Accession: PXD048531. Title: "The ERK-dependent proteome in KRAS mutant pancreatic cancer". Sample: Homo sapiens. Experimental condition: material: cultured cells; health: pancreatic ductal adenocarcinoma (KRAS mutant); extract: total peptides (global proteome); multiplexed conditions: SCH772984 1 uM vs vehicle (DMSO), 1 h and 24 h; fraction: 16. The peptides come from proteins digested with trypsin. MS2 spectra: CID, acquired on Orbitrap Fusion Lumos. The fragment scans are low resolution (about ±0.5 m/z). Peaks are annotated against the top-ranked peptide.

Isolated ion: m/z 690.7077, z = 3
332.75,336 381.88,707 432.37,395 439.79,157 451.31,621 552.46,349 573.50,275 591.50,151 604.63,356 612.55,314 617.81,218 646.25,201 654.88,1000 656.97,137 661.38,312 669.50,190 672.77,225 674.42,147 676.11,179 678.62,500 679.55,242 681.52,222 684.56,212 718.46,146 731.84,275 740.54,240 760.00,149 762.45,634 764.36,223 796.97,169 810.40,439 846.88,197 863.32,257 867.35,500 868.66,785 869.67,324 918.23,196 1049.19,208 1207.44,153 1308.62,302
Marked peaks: 451.31 (y1+), 552.46 (y2+), 762.45 (y4+), 381.88 (y4++), 432.37 (y5++), 740.54 (y11++), 796.97 (y12++), 1207.44 (b11+), 604.63 (b11++), 1308.62 (b12+), 654.88 (b12++), 760.00 (b14++), 810.40 (b15++), 646.25 (b12-H2O++ or b12-NH3++)
What it could be:
1. EQYGLGPYEAVTPLTK[TMTpro], 90%
Mods: a TMTpro tag on K16
Formula: C89[13C]7H149N19[15N]2O29
Calculated monoisotopic mass: 2069.1006 Da
Intensity explained: 45%
Bonds covered: 6 of 15
Organism: Homo sapiens